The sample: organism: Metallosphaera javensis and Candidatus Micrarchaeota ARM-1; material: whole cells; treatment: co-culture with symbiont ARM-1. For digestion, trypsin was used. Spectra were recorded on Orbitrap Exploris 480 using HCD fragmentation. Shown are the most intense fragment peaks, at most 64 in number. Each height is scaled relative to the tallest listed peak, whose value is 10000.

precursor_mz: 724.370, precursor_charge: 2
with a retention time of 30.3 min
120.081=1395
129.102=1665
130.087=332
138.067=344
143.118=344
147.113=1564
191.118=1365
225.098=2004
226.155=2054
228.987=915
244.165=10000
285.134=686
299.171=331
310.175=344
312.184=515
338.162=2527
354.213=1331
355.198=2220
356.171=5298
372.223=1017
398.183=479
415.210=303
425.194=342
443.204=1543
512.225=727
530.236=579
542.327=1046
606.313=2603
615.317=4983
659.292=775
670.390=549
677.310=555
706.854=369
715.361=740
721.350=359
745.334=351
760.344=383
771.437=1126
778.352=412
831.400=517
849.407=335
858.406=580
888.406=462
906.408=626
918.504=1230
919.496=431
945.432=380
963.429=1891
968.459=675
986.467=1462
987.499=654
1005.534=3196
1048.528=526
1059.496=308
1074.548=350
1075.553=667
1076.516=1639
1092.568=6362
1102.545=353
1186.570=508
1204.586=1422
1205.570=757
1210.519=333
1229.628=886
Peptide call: AFHSSFTQGLQPK (prob. 99%)
Modifications: none
Elemental formula: C66H98N18O19
Intensity explained: 87%
Bonds covered: 11 of 12
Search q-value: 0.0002
Precursor neutral mass: 1446.725 Da
Order not shown by the fragments: A1-F2
Interpreted peaks:
147.113 y(1)
244.165 y(2)
372.223 y(3)
542.327 y(5)
670.390 y(6)
771.437 y(7)
918.504 y(8)
1005.534 y(9)
1092.568 y(10)
1229.628 y(11)
615.317 y(11)^2+
356.171 b(3)
443.204 b(4)
530.236 b(5)
677.310 b(6)
778.352 b(7)
906.408 b(8)
963.429 b(9)
1076.516 b(10)
1204.586 b(11)
129.102 y(1)-H2O
130.087 y(1)-NH3
226.155 y(2)-H2O
354.213 y(3)-H2O
355.198 y(3)-NH3
1074.548 y(10)-H2O
1075.553 y(10)-NH3
606.313 y(11)-H2O^2+
338.162 b(3)-H2O
425.194 b(4)-H2O
512.225 b(5)-H2O
659.292 b(6)-H2O
760.344 b(7)-H2O
888.406 b(8)-H2O
945.432 b(9)-H2O
1059.496 b(10)-NH3
1186.570 b(11)-H2O
191.118 a(2)
415.210 a(4)
715.361 precursor-H2O^2+
225.098 int HS
285.134 int FH
299.171 int QGL
120.081 imm. F